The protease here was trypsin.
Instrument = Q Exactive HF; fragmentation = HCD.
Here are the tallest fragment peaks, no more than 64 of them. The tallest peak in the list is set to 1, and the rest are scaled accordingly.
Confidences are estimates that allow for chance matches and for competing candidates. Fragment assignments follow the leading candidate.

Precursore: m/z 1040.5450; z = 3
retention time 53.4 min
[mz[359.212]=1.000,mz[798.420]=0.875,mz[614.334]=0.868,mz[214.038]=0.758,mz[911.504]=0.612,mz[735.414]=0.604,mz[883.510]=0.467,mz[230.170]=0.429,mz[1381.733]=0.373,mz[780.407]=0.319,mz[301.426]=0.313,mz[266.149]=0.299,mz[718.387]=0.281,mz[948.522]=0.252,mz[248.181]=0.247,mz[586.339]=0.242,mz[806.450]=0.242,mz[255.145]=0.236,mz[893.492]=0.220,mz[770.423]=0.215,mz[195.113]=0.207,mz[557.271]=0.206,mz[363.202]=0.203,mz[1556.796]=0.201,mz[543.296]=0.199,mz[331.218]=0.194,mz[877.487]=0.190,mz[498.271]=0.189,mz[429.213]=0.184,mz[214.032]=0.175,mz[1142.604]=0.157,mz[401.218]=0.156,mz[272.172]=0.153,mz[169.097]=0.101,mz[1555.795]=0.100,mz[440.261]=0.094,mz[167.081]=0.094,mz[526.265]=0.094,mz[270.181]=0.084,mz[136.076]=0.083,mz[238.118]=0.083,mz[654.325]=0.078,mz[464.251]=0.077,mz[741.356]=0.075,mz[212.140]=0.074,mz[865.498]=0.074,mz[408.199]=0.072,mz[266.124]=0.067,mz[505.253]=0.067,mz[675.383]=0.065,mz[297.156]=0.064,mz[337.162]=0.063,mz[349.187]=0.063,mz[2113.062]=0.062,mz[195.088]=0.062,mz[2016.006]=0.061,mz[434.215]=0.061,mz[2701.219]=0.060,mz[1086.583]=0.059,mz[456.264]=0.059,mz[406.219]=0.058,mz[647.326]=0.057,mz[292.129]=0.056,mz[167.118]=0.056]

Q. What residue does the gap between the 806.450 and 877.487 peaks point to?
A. The spacing comes out at 71.037. That corresponds to alanine (A), residue mass 71.037.

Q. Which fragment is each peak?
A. y2 +PR at 272.172, y4 +PA at 440.261, y7 +PPT at 735.414, y8 +A at 806.450, y9 +A at 877.487, y10 +A at 948.522, y12 +GH at 1142.604, y15 +PAA at 1381.733, y17 +SS at 1555.795, b1 +(tmt)-E at 359.212, b2 +P at 456.264, b3 +S at 543.296, b4 +A at 614.334, b6 +PS at 798.420, b7 +I at 911.504, y2-NH3 at 255.145, y7-NH3 at 718.387, b6-H2O at 780.407, b7-H2O at 893.492, a1 at 331.218, a4 at 586.339, a6 at 770.423, a7 at 883.510, PP-CO internal at 167.118, AP internal at 169.097, GH internal at 195.088, PP internal at 195.113, AGH internal at 266.124, PPA internal at 266.149, YQ internal at 292.129, PAAG internal at 297.156, AAGH internal at 337.162, PPPA internal at 363.202, PPAY internal at 429.213, PAAGH internal at 434.215, PPTPA internal at 464.251, PAAGHA internal at 505.253, PPPAY internal at 526.265, PPAYQ internal at 557.271, PPPAYQ internal at 654.325, Y immonium at 136.076, cleaved tag at 230.170

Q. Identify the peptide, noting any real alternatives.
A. (tmt)-EPSAPSIPPPAYQSSPAAGHAAAPPTPAPR (prob. 99%)

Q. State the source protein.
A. Programmed cell death 6-interacting protein (Pdcd6ip, Q9WU78), residues 716 to 745.

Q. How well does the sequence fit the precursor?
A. Theory gives m/z 1040.5419; the error is then +3.0 ppm.

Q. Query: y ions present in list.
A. y2, y4, y7, y8, y9, y10, y12, y15 and y17.